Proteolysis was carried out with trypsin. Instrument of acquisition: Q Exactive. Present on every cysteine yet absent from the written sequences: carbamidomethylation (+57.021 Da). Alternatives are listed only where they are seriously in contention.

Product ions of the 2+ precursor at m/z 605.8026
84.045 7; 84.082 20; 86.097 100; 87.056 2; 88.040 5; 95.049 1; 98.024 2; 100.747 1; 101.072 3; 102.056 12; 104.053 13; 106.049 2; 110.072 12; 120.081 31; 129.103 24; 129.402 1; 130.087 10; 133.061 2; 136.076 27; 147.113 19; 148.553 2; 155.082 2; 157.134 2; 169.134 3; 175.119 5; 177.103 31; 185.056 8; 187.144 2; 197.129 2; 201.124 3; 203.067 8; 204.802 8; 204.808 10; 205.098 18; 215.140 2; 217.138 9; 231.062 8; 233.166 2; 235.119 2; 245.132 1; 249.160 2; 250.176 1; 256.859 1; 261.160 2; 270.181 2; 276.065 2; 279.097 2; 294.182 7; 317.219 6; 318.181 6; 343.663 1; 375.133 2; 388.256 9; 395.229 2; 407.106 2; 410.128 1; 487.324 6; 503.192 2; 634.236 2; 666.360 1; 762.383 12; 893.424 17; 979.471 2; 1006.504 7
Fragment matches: 84.082: immonium K-NH3, 86.097: immonium L/I, 88.040: immonium D, 104.053: immonium M, 120.081: immonium F, 129.103: y1-H2O, 130.087: y1-NH3, 147.113: y1, 177.103: a2, 205.098: b2, 217.138: int. IM-CO, 233.166: int. FI-CO, 245.132: int. IM, 261.160: int. FI, 276.065: int. CD, 317.219: y3, 318.181: b3, 375.133: int. CDV, 388.256: y4, 407.106: int. MCD, 487.324: y5, 762.383: y7, 893.424: y8, 1006.504: y9
Sequences that fit: {"GFIMCDVAGIK": "99%"}
Modifications: only the fixed ones
Elemental formula: C53H87N13O15S2
Precursor mass error: +1.7 ppm
Bonds covered: 7 of 10
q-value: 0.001
Order taken from the database: G1-F2, C5-D6, G9-I10